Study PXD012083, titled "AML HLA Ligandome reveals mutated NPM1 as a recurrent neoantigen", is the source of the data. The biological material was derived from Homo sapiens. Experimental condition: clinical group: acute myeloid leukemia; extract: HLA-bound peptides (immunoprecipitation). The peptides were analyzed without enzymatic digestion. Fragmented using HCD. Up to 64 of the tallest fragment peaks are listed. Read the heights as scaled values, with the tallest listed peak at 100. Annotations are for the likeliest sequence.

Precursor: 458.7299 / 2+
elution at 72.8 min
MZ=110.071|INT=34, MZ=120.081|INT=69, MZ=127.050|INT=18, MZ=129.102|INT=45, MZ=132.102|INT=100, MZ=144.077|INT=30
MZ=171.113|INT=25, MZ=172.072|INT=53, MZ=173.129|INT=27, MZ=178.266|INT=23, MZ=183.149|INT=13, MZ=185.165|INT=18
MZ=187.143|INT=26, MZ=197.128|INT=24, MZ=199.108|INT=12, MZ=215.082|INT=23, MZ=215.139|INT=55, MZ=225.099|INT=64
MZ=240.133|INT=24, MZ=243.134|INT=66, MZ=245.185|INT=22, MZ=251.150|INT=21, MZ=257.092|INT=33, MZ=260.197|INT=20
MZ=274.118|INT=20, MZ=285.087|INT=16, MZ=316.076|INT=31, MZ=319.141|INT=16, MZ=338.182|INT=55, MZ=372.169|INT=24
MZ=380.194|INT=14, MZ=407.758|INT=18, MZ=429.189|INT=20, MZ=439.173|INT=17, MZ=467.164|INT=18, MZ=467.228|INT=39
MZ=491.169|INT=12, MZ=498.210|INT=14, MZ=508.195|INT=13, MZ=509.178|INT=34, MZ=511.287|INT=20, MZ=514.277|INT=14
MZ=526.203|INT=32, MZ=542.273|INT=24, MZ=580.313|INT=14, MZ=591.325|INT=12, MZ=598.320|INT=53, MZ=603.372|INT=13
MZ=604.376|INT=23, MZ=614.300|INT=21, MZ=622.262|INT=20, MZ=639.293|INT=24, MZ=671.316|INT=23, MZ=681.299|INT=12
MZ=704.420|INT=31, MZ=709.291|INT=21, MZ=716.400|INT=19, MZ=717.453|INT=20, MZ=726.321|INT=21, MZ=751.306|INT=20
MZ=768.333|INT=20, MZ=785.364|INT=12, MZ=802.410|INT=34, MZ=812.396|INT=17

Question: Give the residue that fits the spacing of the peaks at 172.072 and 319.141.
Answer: The gap is 147.069, which matches phenylalanine (F), residue mass 147.068.

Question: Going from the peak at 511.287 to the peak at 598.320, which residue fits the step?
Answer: The gap equals 87.033 and corresponds to serine (S), which has a residue mass of 87.032.

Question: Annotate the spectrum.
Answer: y1 +L 132.102, y4 +HLE 511.287, y5 +S 598.320, y7 +GF 802.410, b2 +NG 172.072, b3 +F 319.141, b7 785.364, y2-H2O 243.134, y5-H2O 580.313, b5-NH3 526.203, b6-NH3 639.293, b7-NH3 768.333, a2 144.077, internal-SHL 338.182, internal-FSH 372.169, internal-HLE 380.194, internal-GFSH 429.189, internal-SHLE 467.228, Imm-H 110.071, Imm-F 120.081

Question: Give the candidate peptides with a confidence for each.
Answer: NGFSHLEL
Chance of being right: 0.99

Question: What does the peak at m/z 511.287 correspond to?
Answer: m/z 511.287, ion y4, the last 4 residues (HLEL), charge 1+.

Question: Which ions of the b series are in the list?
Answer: b2, b3 and b7.

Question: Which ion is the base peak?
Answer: The ion y1 gives the peak at m/z 132.102; it corresponds to the last residue (L), charge 1+.

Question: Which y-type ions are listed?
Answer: y1, y4, y5 and y7.